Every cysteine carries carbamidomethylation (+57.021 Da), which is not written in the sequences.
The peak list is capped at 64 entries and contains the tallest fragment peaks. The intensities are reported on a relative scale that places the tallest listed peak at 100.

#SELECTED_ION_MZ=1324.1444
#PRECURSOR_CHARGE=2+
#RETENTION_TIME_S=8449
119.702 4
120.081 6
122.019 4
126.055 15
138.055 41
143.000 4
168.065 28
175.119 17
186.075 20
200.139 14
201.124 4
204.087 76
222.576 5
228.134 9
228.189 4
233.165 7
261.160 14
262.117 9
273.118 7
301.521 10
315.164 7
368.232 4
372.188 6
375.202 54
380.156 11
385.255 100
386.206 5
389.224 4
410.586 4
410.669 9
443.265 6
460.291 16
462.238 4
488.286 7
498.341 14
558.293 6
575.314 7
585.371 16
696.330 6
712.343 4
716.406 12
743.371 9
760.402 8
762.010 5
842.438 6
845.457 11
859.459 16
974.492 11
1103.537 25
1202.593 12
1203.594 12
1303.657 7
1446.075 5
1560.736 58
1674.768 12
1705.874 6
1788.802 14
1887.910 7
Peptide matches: {"LFNISGQVNNPCTVEEEMSIPLR": 0.99}
Modifications: only the fixed ones
Molecular formula: C113H183N31O38S2
Backbone bonds with an ion: 18 of 22
From protein: NADH dehydrogenase [ubiquinone] flavoprotein 1, mitochondrial (DPMN_073525, A0A9D4BZA5)
Measured neutral mass: 2646.274 Da
Fragment matches: 385.255 = y3 | 1560.736 = y13 | 375.202 = b3 | 1103.537 = y9 | 175.119 = y1 | 859.459 = b8 | 585.371 = y5 | 460.291 = a4 | 200.139 = internal NI-CO | 261.160 = b2 | 498.341 = y4 | 1788.802 = y15 | 1203.594 = y10 iso1 | 716.406 = y6 | 1202.593 = y10 | 1674.768 = y14 | 845.457 = y7 | 974.492 = y8 | 228.134 = internal NI | 262.117 = internal FN | 743.371 = b7-NH3 | 760.402 = b7 | 1303.657 = y11 | 575.314 = b5 | 315.164 = internal NIS | 488.286 = b4 | 273.118 = internal SGQ | 233.165 = a2 | 1887.910 = y16 | 558.293 = b5-NH3 | 372.188 = internal NISG | 120.081 = F immonium | 842.438 = b8-NH3 | 201.124 = internal IS | 368.232 = y3-NH3

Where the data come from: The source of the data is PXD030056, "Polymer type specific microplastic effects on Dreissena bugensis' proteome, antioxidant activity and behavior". Organism: Dreissena rostriformis bugensis. Recorded for this sample: material: digestive gland. The protease used was trypsin. The instrument used was Q Exactive HF-X.